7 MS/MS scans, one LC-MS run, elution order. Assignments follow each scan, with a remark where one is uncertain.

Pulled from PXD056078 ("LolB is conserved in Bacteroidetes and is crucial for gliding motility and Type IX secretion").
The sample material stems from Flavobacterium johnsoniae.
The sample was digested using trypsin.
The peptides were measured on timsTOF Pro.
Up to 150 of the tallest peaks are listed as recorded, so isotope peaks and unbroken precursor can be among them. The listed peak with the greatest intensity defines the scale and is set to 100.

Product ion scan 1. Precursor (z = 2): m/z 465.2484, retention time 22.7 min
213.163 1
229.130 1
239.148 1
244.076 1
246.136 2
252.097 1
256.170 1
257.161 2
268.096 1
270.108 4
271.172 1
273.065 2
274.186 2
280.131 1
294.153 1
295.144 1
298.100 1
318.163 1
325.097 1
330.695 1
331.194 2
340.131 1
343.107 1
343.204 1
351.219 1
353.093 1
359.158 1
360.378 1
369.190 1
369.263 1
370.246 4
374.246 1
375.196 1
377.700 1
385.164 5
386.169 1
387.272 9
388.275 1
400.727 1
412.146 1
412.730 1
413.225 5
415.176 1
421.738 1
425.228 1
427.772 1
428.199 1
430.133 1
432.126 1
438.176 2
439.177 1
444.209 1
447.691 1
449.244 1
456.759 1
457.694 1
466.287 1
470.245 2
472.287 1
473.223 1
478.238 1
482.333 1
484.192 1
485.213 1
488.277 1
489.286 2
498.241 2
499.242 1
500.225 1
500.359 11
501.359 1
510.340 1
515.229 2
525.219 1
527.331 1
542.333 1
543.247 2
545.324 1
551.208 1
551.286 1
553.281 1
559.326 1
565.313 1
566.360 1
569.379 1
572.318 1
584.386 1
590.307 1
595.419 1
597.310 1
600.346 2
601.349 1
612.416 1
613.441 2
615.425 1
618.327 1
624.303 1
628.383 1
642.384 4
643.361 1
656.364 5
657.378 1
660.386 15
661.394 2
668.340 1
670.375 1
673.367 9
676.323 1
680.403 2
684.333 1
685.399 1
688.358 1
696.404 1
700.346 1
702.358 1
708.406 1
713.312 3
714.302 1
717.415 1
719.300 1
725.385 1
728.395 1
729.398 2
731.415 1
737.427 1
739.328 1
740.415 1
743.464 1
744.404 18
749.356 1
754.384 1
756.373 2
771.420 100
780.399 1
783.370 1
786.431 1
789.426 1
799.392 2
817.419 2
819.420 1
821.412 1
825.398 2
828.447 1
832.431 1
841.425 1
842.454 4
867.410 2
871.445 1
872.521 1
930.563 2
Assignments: y6+ 771.420, y5+ 660.386, y4+ 500.359, y3+ 387.272, y7-NH3++ 413.225, y7+ 842.454, y3-NH3+ 370.246, b3+ 270.108, y2+ 274.186, y2-NH3+ 257.161, int(E[Dehydrated]C[Carbamidomethyl]II) 498.241, y5+ 13C 661.394, y6-NH3+ 754.384, b3-H2O+ 252.097, y3+ 13C 388.275, y4+ 13C 501.359, int(E[Dehydrated]C[Carbamidomethyl]II) 13C 499.242, int(AE[Dehydrated]C[Carbamidomethyl]) 343.107, y5++ 330.695, y7-H2O++ 412.730, int(AE[Dehydrated]C[Carbamidomethyl]-H2O) 325.097, y7++ 421.738, b4+ 430.133, y6-NH3++ 377.700, y5-NH3+ 643.361, b5-H2O+ 525.219, y3-H2O+ 369.263
Possible sequences:
* SAE[Dehydrated]C[Carbamidomethyl]IIVR	85%
* S[Dehydrated]AEC[Carbamidomethyl]IIVR	5%
These differ only in where the modification sits.

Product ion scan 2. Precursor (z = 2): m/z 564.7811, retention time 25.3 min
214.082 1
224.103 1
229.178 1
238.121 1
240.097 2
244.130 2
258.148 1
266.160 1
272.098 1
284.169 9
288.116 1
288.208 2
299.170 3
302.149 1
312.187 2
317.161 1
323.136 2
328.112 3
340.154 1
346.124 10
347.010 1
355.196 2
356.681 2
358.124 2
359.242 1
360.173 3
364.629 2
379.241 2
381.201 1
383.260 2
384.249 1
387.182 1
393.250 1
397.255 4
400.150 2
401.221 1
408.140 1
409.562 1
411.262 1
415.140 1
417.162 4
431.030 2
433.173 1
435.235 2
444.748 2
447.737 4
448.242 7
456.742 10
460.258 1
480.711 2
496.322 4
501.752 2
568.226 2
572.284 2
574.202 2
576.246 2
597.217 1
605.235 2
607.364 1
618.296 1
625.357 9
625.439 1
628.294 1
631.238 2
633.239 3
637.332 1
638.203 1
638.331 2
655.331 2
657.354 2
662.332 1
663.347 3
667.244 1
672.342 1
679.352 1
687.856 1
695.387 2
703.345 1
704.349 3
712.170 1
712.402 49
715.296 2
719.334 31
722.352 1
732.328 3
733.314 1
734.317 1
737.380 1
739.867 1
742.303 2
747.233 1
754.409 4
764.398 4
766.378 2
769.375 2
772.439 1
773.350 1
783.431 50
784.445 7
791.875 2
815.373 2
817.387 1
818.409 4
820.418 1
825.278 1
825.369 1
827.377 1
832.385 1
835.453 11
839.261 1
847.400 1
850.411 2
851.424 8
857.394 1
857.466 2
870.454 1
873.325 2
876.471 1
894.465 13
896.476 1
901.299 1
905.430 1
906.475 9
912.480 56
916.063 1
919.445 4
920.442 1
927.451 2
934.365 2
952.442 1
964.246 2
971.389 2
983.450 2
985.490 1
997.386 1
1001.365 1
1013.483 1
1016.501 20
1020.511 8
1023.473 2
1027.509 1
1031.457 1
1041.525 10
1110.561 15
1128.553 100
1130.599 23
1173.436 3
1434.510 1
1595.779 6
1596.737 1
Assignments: parent+ 1128.553, y8+ 912.480, y7+ 783.431, y6+ 712.402, y8-H2O+ 894.465, y8++ 456.742, y9+ 1041.525, b3+ 346.124, y2+ 284.169, y5+ 625.357, b4+ 417.162, y3+ 397.255, y4+ 496.322, y8-H2O++ 447.737, b3-H2O+ 328.112, b6+ 633.239, b8-H2O+ 827.377, int(EAS) 288.116, y5-H2O+ 607.364, y2-H2O+ 266.160
Possible sequences:
* SEEASEVIHK	99%

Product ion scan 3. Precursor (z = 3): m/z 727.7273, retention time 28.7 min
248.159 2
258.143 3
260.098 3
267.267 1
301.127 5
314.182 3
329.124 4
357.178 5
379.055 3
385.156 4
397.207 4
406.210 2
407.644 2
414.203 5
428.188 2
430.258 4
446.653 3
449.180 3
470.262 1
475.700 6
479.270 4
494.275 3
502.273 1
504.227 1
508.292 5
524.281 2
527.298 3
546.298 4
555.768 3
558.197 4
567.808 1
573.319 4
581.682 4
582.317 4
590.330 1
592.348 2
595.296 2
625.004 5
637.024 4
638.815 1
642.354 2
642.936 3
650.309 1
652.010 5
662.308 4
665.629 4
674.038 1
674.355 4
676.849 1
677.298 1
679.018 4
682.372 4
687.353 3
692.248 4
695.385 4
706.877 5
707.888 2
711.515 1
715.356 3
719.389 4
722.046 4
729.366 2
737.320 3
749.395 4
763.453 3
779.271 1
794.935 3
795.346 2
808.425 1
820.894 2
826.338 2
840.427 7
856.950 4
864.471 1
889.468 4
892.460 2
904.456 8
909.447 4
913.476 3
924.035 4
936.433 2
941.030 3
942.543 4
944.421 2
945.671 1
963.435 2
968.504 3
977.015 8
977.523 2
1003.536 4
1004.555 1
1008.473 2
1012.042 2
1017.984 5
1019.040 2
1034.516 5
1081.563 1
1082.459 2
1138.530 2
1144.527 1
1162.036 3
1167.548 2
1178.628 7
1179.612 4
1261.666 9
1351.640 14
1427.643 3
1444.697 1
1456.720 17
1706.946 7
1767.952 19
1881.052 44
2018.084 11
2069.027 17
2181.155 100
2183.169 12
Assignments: parent+ 2181.155, y16+ 1881.052, y15+ 1767.952, y17+ 2018.084, b10+ 1178.628, b2+ 301.127, y4+ 546.298, parent-NH3+++ 722.046, y8+ 1003.536, b6++ 397.207, y7-NH3+ 889.468, int(VGT) 258.143, b16++ 968.504, b4+ 527.298, y16++ 941.030, b7+ 892.460, y8++ 502.273, a7+ 864.471
Possible sequences:
* YHLLEHVGTKPNVFYHVK	99%

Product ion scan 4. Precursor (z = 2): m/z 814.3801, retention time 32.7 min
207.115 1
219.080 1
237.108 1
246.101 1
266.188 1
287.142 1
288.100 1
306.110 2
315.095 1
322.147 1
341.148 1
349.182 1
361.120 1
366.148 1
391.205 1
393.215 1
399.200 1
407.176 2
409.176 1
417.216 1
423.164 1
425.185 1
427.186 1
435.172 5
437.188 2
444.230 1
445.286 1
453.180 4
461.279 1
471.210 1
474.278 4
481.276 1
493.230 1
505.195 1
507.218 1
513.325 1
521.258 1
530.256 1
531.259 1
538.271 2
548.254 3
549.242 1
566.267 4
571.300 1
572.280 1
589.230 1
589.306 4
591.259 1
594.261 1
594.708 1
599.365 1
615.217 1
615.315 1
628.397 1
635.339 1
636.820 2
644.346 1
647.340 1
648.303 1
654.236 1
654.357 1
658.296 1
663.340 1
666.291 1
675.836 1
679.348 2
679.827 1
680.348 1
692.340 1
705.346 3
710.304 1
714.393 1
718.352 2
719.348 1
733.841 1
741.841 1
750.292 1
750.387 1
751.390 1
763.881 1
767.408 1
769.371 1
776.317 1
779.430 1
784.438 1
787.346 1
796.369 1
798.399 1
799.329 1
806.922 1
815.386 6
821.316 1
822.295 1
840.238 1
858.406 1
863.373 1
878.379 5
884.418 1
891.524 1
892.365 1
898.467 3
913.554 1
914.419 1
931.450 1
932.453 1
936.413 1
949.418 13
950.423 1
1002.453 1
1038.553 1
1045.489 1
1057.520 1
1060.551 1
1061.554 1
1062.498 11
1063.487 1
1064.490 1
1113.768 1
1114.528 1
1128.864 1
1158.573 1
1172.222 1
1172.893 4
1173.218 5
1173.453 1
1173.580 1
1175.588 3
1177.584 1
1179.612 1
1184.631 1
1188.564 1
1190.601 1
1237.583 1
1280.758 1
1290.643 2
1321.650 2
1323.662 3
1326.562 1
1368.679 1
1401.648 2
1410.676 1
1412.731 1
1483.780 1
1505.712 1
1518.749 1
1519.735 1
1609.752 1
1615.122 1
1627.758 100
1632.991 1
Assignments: parent+ 1627.758, y8+ 949.418, y9+ 1062.498, b4-H2O+ 435.172, y7+ 878.379, b5+ 566.267, y4+ 474.278, y5+ 589.306, b4+ 453.180, y10+ 1175.588, y12++ 705.346, b5-H2O+ 548.254, b3+ 306.110, a5+ 538.271, b6+ 679.348, y6+ 718.352, b7+ 750.387, y5-NH3+ 572.280, a4+ 425.185, int(SFII) 461.279, b7+ 13C 751.390, int(AC[Carbamidomethyl]E) 361.120, b6+ 13C 680.348, b2+ 219.080, int(MSF) 366.148, b3-H2O+ 288.100, y8+ 13C 950.423
Possible sequences:
* SMSFIIAC[Carbamidomethyl]EN[Deamidated]GNRK	98%

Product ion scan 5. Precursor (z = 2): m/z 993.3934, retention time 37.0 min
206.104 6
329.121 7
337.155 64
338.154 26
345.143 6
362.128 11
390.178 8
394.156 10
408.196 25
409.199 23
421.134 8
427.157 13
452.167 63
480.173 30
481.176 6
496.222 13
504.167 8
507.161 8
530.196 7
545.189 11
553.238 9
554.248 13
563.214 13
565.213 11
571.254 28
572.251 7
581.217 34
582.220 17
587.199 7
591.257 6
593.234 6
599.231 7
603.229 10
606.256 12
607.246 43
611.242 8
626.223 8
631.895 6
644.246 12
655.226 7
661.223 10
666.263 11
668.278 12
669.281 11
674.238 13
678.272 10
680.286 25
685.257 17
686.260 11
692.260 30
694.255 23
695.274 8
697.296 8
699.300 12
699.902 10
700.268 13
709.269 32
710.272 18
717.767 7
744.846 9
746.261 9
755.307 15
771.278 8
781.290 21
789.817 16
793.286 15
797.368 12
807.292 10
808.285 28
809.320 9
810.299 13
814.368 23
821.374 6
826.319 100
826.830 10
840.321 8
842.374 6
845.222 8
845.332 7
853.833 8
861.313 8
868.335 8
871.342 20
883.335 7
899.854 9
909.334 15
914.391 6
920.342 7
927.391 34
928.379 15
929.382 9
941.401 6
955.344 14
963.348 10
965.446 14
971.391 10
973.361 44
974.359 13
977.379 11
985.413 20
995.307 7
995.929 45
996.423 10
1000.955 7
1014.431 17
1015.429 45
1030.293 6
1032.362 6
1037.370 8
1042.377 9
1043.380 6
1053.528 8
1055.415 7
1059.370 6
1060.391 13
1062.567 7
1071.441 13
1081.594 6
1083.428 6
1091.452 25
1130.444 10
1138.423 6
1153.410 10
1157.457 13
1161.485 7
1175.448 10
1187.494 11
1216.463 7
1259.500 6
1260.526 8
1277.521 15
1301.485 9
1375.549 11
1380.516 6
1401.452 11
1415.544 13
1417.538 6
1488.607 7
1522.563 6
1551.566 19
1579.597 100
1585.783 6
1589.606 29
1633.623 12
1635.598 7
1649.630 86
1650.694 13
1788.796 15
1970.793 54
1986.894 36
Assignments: b14+ 1649.630, y3+ 337.155, y8+ 927.391, b5+ 581.217, b4+ 480.173, b6-H2O+ 692.260, y5+ 571.254, y4+ 408.196, y9+ 1014.431, b5+ 13C 582.220, b8-NH3+ 955.344, b5-H2O+ 563.214, b12+ 1415.544, int(NYAF) 496.222, y6-NH3+ 668.278, y6-NH3+ 13C 669.281, b7-H2O+ 807.292, b9-NH3+ 1042.377, b11+ 1301.485, y4-H2O+ 390.178, y10+ 1161.485, y13-H2O+ 1488.607, b9-NH3+ 13C 1043.380, y11-NH3+ 1259.500, b4+ 13C 481.176
Possible sequences:
* SNDYTEDFSNQNYAFGN	90%

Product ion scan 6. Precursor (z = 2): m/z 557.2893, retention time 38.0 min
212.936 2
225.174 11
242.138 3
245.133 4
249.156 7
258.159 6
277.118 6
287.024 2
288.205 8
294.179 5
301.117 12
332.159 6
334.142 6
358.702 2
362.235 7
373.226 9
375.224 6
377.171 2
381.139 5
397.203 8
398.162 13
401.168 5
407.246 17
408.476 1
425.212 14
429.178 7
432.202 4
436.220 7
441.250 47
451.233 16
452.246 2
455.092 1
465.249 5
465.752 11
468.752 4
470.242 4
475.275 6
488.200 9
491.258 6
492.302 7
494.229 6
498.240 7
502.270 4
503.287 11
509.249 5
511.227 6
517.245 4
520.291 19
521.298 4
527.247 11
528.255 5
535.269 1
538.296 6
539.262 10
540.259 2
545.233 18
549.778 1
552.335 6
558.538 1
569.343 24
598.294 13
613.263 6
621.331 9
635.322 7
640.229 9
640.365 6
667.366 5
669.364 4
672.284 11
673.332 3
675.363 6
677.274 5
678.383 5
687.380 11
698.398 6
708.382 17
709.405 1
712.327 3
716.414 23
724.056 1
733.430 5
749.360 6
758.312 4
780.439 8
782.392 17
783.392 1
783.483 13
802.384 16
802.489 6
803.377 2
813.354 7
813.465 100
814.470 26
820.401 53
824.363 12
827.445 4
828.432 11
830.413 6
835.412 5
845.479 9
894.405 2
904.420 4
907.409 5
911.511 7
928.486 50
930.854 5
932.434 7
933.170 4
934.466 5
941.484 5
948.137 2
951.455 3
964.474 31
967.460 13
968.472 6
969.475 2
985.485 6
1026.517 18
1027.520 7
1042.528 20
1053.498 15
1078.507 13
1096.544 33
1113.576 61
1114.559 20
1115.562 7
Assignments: y6+ 813.465, parent+ 1113.576, b7+ 820.401, y7+ 928.486, y3+ 441.250, y6+ 13C 814.470, y4+ 569.343, y5+ 716.414, y8+ 1042.528, int(PFKF) 520.291, b5+ 545.233, b7-H2O+ 802.384, b8+ 967.460, b4+ 398.162, b3+ 301.117, b8+ 13C 968.472, b4-NH3+ 381.139, y2+ 294.179, int(PFKF) 13C 521.298, b6+ 673.332, b8+ 13C2 969.475, y5++ 358.702, b7-NH3+ 803.377
Possible sequences:
* ANDPFKFFK	99%

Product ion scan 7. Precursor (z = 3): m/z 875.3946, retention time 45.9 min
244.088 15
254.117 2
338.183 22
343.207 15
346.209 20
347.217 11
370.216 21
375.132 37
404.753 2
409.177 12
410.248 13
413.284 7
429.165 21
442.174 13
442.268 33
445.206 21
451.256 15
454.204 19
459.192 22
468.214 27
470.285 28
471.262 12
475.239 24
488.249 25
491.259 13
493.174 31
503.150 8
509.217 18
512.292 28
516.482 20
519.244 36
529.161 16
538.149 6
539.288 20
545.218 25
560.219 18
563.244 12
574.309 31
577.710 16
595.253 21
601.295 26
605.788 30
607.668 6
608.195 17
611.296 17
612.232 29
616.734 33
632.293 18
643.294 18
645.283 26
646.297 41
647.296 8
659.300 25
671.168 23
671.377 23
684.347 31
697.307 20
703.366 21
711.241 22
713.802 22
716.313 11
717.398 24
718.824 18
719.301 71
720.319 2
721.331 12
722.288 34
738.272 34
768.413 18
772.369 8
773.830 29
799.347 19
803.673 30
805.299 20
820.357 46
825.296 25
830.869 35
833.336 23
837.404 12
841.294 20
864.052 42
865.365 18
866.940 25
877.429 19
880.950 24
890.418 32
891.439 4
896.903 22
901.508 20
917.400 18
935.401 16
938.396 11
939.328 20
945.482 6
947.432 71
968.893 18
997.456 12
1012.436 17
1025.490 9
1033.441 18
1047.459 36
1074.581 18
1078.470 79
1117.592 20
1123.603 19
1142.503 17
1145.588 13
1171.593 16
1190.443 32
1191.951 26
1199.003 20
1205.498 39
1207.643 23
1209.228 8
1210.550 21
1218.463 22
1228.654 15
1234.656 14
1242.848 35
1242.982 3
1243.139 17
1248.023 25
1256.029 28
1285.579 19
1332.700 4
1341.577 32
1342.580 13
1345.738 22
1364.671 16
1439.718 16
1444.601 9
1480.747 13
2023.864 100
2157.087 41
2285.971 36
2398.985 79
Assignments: y16+ 2023.864, y5+ 719.301, y6+ 820.357, y10+ 1341.577, y9++ 605.788, y20++ 1256.029, b5+ 601.295, y3+ 475.239, y7-NH3++ 459.192, y2+ 338.183, y9+ 1210.550, y16++ 1012.436, y10+ 13C 1342.580, y15-NH3++ 938.396
Possible sequences:
* ILNEMMTYADTMYINTN[Deamidated]EHYR	45%
* something else	55%